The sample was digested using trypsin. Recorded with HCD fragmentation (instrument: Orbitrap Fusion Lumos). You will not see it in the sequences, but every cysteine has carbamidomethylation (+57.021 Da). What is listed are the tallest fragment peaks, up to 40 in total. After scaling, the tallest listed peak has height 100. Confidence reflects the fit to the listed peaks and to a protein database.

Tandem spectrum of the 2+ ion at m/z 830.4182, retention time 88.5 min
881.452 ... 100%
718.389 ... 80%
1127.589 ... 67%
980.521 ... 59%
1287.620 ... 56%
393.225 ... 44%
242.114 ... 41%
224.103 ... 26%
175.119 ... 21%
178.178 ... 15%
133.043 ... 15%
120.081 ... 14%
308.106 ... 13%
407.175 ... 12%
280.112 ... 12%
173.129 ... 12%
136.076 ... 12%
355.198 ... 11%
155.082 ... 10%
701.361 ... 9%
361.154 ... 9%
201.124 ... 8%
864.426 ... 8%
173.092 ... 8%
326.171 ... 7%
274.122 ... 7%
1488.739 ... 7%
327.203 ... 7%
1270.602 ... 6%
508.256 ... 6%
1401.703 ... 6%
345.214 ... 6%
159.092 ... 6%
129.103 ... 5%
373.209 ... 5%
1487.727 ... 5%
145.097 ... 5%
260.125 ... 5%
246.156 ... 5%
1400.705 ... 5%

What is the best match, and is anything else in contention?
ATSLCFVYPLDFAR
Estimated probability: 0.99

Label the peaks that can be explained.
mz,ion
175.119,y1
246.156,y2
393.225,y3
508.256,y4
718.389,y6
881.452,y7
980.521,y8
1127.589,y9
1287.620,y10
1400.705,y11
1487.727,y12
173.092,b2
260.125,b3
373.209,b4
701.361,y6-NH3
864.426,y7-NH3
1270.602,y10-NH3
155.082,b2-H2O
242.114,b3-H2O
355.198,b4-H2O
145.097,a2
345.214,a4
173.129,internal SL-CO
201.124,internal SL
274.122,internal LC
280.112,internal CF-CO
308.106,internal CF
326.171,internal PLD
361.154,internal SLC
407.175,internal CFV
120.081,imm F
133.043,imm C(cam)
136.076,imm Y
1401.703,y11 13C
1488.739,y12 13C

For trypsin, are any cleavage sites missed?
None were missed.

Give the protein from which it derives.
ADP/ATP translocase 1 (SLC25A4, P12235, Homo sapiens), residues 125 to 138 (not unique: other genes encoding it, 13).

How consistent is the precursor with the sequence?
By calculation the m/z is 830.4136, which means an error of +5.5 ppm.

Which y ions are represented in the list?
y1, y2, y3, y4, y6, y7, y8, y9, y10, y11 and y12.